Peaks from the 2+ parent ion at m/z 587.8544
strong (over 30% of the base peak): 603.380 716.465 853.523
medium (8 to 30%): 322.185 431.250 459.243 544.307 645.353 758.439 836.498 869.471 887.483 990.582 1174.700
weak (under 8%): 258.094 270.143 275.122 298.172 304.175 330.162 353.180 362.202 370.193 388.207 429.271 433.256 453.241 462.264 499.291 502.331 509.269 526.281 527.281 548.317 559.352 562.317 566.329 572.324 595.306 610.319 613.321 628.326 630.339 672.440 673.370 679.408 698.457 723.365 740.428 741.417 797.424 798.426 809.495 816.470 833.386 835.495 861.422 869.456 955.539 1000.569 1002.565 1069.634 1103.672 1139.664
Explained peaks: y7 853.523, y6 716.465, y5 603.380, y8 990.582, b3 322.185, parent 1174.700, a4 431.250, y7-NH3 836.498, b4 459.243, b3-H2O 304.175, b5 572.324, y4 502.331, internal LHH 388.207, b9 1000.569, y6-H2O 698.457, internal HH 275.122, internal HITT 453.241, internal ITTL 429.271, y7-H2O 835.495, y9 1103.672, b6 673.370
Call: ALHHITTLLR (confidence 0.99)
Modified residues: none; Calculated mass: 1173.6982 Da; Error: -3.4 ppm; Cleavages seen: 7 of 9; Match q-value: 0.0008; Source protein: Phenylethanolamine N-methyltransferase (Pnmt, P40935); Residues: 208-217; Taxon: Mus musculus; Precursor neutral mass: 1173.694 Da

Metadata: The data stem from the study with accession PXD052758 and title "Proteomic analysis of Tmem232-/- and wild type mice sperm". organism=Mus musculus. Experimental condition: material: sperm from caudal epididymis; time: 8 weeks old; multiplexed genotypes: Tmem232 knockout and wild type. The proteins underwent trypsin digestion. The mass spectrometer used for acquisition was timsTOF Pro. Multiply charged fragments may be listed at their singly charged m/z, since the data were charge-deconvoluted.